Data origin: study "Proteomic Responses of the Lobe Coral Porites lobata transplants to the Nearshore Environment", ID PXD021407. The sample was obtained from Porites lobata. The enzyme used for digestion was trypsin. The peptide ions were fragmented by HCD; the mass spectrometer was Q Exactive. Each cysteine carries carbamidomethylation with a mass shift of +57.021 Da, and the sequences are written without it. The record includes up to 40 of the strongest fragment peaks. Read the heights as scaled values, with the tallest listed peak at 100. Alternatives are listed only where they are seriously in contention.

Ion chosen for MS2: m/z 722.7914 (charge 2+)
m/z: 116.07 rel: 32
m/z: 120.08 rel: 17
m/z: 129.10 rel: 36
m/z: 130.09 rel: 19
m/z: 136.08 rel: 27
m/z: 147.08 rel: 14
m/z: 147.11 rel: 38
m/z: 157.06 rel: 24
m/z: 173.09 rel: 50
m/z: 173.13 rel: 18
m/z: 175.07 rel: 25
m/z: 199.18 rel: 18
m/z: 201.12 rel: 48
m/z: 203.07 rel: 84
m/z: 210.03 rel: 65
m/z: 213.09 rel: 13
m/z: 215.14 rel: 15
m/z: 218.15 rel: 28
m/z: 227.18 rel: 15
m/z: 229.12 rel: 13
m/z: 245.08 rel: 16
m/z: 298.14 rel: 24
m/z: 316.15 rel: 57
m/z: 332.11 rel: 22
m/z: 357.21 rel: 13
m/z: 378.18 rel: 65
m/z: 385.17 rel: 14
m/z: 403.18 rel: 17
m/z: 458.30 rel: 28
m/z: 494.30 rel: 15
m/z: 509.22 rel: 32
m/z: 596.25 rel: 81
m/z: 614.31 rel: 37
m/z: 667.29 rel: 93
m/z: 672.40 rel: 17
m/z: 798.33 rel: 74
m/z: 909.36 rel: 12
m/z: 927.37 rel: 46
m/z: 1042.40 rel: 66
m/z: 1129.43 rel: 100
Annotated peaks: {"147.11": "y1", "218.15": "y2", "378.18": "y3", "509.22": "y4", "596.25": "y5", "667.29": "y6", "798.33": "y7", "927.37": "y8", "1042.40": "y9", "1129.43": "y10", "203.07": "b2", "316.15": "b3", "403.18": "b4", "129.10": "y1-H2O", "130.09": "y1-NH3", "201.12": "y2-NH3", "909.36": "y8-H2O", "298.14": "b3-H2O", "385.17": "b4-H2O", "175.07": "a2", "229.12": "int(DL)", "245.08": "int(DE)", "332.11": "int(SDE)"}
Possible peptides:
1. SDLSDEMASMCAK (0.99)
Chemical formula: C55H93N15O24S3 | Calculated monoisotopic mass: 1443.5680 Da | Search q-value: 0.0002